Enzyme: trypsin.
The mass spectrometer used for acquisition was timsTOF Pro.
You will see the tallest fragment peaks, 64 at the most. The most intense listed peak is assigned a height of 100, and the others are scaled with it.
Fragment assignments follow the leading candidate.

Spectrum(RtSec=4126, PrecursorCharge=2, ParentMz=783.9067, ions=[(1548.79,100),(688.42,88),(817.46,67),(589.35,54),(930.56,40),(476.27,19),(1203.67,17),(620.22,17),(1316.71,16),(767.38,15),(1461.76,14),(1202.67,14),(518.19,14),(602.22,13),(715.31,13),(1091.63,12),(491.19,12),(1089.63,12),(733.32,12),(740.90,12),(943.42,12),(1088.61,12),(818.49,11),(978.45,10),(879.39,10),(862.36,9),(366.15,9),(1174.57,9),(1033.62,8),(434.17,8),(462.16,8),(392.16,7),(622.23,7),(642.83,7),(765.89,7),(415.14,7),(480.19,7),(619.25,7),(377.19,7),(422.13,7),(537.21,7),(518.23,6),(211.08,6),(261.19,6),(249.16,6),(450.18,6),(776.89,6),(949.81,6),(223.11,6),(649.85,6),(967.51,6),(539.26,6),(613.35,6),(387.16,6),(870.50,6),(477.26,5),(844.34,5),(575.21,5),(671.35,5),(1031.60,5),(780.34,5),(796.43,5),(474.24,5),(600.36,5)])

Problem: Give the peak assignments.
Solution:
- y4, 476.27
- y5, 589.35
- y6, 688.42
- y7, 817.46
- y8, 930.56
- y9, 1031.60
- y10, 1088.61
- y11, 1202.67
- y12, 1316.71
- b8, 879.39
- b9, 978.45
- y12-H2O²⁺, 649.85
- y13-H2O, 1461.76
- b4-NH3, 462.16
- b5-H2O, 518.19
- b6-H2O, 619.25
- b6-NH3, 620.22
- b7-NH3, 733.32
- b8-NH3, 862.36
- b11-H2O, 1174.57
- a2, 223.11
- int. NNGT, 387.16
- int. YNN, 392.16
- y10 13C, 1089.63
- y11 13C, 1203.67

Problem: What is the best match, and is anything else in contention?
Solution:
1. SYNNGTIEVLTDLK [firm]

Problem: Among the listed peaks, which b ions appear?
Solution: b8 and b9.

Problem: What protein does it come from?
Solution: Aminopeptidase (SAMN05444388_11423, A0A1M5UJM0), residues 235 to 248.

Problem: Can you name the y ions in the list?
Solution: y4, y5, y6, y7, y8, y9, y10, y11 and y12.

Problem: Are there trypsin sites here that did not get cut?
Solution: The peptide contains none.